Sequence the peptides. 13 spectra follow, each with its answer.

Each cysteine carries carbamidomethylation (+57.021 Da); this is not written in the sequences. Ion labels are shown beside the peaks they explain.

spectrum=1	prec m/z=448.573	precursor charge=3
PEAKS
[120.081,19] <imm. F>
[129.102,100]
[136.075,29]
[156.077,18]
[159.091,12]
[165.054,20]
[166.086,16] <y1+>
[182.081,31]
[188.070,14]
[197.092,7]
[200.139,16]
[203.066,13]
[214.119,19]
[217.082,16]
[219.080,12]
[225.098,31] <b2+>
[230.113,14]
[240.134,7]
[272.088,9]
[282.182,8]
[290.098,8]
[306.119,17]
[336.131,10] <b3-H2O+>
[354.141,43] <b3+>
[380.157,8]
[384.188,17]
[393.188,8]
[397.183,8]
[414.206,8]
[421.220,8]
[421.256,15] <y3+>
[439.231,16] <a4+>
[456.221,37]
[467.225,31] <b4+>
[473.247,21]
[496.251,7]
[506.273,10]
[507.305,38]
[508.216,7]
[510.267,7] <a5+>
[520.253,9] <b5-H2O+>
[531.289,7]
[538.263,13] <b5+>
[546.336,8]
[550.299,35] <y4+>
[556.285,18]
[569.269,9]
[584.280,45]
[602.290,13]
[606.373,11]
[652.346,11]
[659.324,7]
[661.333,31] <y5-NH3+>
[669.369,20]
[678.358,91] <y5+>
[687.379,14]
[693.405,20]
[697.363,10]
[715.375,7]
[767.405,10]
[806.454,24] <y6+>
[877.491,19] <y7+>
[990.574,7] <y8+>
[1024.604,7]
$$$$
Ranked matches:
1. HSEIAKQERVF (prob. 99%)
Observed mass: 1342.697 Da

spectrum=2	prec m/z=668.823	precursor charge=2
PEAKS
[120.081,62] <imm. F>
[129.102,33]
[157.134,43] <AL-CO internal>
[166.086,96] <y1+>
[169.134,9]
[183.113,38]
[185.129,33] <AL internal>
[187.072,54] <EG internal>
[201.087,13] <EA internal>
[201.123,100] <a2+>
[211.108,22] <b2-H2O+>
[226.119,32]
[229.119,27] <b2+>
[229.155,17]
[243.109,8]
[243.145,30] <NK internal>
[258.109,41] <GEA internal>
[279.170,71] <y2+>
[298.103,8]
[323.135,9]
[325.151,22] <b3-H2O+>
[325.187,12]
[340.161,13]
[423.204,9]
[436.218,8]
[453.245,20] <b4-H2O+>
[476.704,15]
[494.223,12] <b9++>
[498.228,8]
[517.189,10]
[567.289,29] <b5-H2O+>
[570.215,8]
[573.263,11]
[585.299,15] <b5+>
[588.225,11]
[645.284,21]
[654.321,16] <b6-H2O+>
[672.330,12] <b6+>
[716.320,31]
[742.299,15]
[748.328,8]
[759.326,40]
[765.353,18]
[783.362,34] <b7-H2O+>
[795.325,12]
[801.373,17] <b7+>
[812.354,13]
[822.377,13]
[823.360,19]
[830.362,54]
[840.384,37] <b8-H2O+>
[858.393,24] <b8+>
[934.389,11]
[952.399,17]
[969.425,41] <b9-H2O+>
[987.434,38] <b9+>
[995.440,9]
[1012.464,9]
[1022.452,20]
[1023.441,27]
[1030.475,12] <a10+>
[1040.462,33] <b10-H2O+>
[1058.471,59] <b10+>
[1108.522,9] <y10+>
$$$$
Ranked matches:
1. EVNKNSEGEALF (prob. 99%)
Observed mass: 1335.631 Da

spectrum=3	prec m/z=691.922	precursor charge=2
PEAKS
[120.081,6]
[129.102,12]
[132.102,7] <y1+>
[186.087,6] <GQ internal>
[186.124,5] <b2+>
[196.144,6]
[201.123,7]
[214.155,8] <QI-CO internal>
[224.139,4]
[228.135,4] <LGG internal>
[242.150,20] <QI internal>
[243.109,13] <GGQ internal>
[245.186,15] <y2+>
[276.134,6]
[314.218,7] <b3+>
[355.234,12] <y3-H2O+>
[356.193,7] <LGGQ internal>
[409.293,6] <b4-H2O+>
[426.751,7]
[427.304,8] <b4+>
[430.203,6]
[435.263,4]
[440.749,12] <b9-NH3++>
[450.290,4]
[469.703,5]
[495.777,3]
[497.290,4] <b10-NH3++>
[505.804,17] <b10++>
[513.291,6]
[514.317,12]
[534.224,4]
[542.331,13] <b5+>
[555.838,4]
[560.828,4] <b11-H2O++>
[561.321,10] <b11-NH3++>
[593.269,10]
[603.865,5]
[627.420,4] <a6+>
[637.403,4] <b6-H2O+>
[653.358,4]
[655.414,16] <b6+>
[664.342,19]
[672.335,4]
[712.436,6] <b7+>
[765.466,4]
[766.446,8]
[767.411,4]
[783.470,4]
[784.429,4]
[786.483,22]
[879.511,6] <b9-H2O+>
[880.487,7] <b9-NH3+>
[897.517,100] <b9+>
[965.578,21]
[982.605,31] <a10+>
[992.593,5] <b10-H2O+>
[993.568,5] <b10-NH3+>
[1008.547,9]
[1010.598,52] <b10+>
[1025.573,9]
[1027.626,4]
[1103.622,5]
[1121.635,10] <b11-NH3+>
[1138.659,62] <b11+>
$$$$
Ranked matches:
1. KGKLDLGGQIQIL (prob. 99%)
Observed mass: 1381.829 Da

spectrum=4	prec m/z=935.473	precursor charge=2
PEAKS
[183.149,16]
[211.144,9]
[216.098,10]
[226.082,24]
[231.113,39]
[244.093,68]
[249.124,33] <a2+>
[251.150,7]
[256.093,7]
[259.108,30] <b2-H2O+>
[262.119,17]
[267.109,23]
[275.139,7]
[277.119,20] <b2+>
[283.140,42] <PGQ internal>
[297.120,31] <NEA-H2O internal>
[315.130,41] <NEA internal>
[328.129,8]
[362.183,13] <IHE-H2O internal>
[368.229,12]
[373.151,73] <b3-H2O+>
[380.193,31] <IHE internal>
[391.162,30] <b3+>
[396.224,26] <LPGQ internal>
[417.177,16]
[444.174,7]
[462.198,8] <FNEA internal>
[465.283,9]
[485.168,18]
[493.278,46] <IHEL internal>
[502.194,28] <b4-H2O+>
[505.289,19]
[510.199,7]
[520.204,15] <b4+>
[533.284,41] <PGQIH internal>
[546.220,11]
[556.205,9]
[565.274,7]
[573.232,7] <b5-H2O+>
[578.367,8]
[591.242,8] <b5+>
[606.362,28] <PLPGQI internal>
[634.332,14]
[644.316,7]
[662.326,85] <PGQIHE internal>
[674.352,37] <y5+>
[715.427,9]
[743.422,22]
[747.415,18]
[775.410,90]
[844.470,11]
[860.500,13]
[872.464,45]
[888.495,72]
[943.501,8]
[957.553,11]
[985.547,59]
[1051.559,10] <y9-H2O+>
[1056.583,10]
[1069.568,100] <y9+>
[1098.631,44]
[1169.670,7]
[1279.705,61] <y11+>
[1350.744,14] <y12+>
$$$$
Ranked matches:
1. EFNEAPLPGQIHELLY (prob. 90%)
Observed mass: 1868.931 Da

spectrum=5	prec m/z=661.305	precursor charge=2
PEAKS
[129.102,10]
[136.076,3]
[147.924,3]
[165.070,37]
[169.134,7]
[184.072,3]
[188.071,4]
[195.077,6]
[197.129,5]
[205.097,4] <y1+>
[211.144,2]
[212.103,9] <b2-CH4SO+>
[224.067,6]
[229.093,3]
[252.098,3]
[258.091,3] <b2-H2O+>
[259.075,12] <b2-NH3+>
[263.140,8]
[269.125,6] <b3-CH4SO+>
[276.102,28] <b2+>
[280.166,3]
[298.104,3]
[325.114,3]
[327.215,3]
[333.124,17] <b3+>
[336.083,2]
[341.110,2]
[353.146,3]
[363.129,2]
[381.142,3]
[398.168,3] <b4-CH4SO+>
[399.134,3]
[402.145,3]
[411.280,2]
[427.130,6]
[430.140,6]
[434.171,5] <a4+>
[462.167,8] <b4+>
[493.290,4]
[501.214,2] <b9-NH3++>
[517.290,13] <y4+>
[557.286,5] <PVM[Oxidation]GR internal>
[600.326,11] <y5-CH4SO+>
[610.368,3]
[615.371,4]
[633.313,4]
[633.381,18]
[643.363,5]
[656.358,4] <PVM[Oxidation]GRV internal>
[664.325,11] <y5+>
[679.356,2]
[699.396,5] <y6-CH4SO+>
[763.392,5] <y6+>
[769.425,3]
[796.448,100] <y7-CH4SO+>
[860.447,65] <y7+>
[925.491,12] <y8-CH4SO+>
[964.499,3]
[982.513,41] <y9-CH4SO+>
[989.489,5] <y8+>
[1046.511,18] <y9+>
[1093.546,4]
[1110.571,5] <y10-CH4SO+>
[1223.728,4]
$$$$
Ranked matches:
1. M[Oxidation]QGEPVM[Oxidation]GRVW (prob. 99%)
Observed mass: 1320.595 Da

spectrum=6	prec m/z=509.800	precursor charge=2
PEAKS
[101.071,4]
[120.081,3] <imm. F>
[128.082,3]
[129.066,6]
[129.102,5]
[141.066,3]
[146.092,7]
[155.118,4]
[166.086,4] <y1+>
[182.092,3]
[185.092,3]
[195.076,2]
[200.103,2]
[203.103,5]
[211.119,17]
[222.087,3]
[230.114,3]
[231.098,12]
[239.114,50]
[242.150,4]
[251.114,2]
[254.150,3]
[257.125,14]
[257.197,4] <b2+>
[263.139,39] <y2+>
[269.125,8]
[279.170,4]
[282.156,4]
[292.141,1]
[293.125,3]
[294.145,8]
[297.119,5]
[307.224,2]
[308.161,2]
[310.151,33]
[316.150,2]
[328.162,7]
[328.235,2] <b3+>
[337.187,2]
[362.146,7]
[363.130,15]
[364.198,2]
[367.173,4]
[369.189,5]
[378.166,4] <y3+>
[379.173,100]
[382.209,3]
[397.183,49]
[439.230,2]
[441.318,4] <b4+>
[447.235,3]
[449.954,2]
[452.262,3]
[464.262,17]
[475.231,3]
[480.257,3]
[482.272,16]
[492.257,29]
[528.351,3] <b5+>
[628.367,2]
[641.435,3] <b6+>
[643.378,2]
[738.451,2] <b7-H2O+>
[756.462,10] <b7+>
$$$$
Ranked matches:
1. KKAISIDPF (prob. 90%)
Observed mass: 1017.585 Da

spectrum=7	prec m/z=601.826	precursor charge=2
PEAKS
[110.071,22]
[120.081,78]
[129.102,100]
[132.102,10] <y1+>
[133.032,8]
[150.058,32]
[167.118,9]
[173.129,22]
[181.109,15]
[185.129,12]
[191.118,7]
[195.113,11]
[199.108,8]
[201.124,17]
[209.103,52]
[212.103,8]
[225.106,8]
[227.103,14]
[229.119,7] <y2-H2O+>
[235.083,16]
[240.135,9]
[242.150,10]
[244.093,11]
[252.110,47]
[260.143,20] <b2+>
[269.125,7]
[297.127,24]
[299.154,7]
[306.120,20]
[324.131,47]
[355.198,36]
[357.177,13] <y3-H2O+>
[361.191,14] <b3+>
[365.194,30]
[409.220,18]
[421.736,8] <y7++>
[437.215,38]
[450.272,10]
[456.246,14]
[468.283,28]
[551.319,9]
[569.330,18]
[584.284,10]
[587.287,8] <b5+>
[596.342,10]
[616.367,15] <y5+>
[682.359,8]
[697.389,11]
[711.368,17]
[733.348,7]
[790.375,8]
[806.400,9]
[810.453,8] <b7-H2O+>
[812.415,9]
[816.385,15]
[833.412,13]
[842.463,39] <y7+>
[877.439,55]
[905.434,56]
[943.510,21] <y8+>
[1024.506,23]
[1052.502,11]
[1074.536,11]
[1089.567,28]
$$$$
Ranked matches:
1. KMTPEKIQDL (prob. 90%)
Observed mass: 1201.637 Da

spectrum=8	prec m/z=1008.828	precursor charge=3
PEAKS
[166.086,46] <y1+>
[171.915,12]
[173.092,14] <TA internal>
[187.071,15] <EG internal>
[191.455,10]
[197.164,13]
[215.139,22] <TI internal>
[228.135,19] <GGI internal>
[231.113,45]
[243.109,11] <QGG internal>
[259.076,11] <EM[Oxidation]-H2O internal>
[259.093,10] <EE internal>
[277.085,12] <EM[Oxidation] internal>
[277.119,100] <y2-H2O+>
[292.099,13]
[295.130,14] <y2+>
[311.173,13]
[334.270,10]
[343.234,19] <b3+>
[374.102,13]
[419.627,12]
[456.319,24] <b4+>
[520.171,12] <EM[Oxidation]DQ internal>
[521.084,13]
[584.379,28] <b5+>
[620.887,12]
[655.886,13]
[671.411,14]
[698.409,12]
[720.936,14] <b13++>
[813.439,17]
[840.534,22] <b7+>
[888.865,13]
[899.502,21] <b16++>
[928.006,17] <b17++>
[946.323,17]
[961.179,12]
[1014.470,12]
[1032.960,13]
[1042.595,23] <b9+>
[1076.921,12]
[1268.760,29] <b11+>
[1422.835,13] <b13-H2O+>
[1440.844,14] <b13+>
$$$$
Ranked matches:
1. KTILQQKSDLITAVEEGEEM[Oxidation]DQGGIEF (prob. 90%)
Observed mass: 3023.462 Da

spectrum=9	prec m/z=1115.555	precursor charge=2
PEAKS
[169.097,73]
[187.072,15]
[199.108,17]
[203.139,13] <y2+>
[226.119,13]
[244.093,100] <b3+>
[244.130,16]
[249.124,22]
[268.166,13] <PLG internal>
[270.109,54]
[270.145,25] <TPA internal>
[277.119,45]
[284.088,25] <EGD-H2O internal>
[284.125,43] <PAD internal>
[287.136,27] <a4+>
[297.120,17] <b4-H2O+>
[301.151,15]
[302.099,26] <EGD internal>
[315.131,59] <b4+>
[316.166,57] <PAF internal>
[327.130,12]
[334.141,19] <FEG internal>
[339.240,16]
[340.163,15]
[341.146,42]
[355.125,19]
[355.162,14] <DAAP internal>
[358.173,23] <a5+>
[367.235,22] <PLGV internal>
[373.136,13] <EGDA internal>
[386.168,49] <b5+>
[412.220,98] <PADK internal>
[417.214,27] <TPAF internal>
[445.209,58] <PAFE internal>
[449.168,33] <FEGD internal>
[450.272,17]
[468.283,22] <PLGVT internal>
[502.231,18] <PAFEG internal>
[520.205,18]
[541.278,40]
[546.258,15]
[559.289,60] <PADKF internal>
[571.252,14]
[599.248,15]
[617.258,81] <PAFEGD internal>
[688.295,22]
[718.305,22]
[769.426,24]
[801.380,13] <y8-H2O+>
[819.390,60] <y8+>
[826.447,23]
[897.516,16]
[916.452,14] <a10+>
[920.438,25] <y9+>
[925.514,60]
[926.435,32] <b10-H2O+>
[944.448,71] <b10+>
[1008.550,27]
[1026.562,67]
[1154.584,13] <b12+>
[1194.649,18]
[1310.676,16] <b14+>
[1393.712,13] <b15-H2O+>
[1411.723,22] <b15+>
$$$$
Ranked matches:
1. AGDAAPADKFPLGVTPAFEGDAL (prob. 90%)
Observed mass: 2229.095 Da

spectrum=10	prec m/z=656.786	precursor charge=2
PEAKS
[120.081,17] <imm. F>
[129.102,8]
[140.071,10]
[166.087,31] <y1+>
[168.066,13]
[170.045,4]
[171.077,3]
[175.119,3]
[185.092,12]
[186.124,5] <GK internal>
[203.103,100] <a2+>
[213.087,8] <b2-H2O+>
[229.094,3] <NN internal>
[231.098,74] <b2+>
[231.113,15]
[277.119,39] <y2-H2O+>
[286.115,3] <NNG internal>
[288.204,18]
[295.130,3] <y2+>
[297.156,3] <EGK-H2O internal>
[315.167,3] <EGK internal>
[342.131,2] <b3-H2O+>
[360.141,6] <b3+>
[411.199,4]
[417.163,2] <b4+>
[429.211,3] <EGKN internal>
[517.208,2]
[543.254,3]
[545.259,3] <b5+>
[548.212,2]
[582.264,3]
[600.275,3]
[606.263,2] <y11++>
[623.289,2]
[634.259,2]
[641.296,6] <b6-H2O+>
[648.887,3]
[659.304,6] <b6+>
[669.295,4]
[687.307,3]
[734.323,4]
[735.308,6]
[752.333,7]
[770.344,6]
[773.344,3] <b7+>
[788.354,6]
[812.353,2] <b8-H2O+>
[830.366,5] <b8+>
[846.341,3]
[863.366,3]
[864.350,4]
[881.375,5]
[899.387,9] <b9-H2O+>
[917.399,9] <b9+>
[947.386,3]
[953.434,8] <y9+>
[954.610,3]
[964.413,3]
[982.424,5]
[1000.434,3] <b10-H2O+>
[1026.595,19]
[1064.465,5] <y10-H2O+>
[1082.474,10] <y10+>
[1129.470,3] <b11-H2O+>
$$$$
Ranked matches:
1. TEEGKNNGSTEF (prob. 99%)
Observed mass: 1311.557 Da

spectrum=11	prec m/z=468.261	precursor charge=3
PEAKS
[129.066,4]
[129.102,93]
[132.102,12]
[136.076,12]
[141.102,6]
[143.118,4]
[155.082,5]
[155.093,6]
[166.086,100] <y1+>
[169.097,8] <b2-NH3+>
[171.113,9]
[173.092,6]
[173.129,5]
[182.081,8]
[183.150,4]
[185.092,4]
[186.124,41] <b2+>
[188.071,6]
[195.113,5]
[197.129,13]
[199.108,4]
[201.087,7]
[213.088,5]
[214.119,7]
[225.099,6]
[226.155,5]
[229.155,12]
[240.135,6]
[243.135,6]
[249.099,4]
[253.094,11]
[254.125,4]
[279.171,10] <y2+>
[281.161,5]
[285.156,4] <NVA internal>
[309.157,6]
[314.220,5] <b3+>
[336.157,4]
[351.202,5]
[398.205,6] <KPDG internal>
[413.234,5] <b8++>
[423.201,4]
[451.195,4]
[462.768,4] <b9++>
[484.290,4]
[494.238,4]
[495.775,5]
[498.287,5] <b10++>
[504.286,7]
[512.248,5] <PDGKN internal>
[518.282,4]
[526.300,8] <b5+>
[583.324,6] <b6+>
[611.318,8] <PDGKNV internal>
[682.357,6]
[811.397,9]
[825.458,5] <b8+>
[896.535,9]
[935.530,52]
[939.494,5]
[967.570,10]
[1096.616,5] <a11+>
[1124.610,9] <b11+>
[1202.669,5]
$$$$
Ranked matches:
1. GKKPDGKNVAELF (prob. 99%)
Observed mass: 1401.761 Da

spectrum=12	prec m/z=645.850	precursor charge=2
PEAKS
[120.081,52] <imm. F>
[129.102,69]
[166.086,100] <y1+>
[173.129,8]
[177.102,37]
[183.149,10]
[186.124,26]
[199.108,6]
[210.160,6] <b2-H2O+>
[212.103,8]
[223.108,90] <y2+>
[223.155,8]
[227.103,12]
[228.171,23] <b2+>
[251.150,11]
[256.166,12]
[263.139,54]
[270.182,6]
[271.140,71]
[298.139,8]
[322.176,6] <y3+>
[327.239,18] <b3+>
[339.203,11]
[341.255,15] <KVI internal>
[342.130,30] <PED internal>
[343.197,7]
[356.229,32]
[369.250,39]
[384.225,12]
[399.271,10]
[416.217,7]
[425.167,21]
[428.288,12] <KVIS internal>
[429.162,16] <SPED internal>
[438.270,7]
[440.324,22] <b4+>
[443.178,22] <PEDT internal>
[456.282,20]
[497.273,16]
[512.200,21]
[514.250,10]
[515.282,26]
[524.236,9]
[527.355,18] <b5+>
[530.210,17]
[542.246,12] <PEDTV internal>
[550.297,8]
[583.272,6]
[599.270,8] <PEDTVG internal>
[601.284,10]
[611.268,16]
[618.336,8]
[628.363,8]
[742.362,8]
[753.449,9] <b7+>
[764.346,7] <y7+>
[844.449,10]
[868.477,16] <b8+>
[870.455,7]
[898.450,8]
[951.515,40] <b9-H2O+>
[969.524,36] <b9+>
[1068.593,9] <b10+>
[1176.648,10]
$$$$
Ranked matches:
1. VKVISPEDTVGF (prob. 99%)
Observed mass: 1289.685 Da

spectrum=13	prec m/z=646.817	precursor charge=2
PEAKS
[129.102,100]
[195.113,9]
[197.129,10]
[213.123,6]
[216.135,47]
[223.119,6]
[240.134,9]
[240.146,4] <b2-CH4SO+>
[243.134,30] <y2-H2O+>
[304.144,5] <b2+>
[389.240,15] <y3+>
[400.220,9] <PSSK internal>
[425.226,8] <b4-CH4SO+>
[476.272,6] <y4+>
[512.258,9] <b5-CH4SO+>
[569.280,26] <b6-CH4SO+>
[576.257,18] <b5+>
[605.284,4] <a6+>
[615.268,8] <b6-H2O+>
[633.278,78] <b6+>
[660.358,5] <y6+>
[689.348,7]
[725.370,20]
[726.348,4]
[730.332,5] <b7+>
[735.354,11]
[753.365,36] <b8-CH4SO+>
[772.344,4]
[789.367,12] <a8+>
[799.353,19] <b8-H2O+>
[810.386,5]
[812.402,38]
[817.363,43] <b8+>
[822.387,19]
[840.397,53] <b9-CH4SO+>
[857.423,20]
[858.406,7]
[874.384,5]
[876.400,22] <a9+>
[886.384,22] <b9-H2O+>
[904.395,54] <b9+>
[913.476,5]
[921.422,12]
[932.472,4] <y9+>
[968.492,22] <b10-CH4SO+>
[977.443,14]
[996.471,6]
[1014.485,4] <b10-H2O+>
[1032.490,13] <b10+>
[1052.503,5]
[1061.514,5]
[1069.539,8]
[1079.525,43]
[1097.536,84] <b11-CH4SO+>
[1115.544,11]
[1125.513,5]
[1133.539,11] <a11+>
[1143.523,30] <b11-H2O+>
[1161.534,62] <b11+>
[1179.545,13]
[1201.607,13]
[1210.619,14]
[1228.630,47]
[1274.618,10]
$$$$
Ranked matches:
1. M[Oxidation]RGQSGPSSKEL (prob. 98%)
Observed mass: 1291.619 Da

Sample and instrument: Sample organism: Caenorhabditis elegans. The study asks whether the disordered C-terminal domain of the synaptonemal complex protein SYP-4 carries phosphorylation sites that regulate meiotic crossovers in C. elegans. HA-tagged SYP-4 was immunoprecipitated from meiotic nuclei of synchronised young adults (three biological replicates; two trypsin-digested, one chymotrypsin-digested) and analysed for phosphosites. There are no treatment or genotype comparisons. Meiotic nuclei isolated from young adults; anti-HA immunoprecipitation of SYP-4::HA, SDS-PAGE, in-gel trypsin or chymotrypsin digestion; nanoLC C18 (HSS T3) coupled to Orbitrap Fusion Lumos, positive mode, data-dependent MS/MS; Mascot search with phospho (STY). Digestion was done with chymotrypsin.